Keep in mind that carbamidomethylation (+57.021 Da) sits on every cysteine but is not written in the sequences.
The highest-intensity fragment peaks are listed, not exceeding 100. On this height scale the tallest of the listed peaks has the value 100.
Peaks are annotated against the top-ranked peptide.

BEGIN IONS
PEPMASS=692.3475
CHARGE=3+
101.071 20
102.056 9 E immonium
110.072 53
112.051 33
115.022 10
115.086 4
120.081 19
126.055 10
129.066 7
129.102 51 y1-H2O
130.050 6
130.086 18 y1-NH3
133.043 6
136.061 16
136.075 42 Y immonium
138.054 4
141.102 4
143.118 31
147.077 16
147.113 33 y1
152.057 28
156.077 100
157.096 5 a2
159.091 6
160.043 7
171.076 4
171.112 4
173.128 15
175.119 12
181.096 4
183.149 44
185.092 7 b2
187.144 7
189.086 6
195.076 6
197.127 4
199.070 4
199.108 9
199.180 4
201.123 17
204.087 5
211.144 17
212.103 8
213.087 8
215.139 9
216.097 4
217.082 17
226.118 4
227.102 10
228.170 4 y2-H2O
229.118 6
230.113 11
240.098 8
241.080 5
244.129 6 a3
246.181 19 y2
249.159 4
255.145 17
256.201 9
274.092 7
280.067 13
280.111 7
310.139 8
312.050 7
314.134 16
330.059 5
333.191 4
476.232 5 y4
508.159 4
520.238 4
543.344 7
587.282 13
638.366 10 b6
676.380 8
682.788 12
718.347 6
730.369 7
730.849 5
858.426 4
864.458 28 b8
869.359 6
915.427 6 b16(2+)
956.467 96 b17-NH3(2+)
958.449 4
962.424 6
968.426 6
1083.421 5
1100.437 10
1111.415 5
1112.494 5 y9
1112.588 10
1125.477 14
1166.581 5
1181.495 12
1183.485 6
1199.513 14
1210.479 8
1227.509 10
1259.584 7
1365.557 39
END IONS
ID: SPSRPLPEVTDEYKN[+0.9840]DVK
Probability correct: 75%

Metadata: The sample originates from Mus musculus. Sample details: strain: NOD; material: pancreatic islets. The proteins were cleaved with trypsin. MS used: timsTOF. The peak lists were processed by MaxQuant, which moves fragments of known charge to their 1+ m/z.